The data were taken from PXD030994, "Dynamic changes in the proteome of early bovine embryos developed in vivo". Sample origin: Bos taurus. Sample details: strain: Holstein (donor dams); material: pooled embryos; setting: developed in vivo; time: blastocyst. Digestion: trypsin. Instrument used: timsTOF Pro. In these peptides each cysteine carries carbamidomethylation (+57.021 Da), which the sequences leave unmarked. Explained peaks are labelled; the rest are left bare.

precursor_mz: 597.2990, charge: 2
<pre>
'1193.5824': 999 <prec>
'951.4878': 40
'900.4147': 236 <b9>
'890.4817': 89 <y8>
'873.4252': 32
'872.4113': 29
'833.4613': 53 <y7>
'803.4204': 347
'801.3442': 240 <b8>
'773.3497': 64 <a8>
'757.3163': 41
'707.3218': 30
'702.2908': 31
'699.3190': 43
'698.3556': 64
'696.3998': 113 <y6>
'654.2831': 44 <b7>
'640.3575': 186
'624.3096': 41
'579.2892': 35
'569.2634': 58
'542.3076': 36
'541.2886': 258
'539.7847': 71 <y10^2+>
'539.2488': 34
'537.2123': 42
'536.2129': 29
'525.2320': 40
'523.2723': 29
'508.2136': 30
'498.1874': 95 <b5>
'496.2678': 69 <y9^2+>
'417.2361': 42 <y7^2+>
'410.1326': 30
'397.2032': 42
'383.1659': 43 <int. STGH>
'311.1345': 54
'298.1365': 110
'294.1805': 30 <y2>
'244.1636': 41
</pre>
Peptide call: DSTGHVGFVFK 99%
Modified residues: none
Molecular formula: C55H80N14O16
Precursor error: -3.5 ppm
Share of listed intensity explained: 56%
Protein's organism: Bos taurus
Measured neutral mass: 1192.583 Da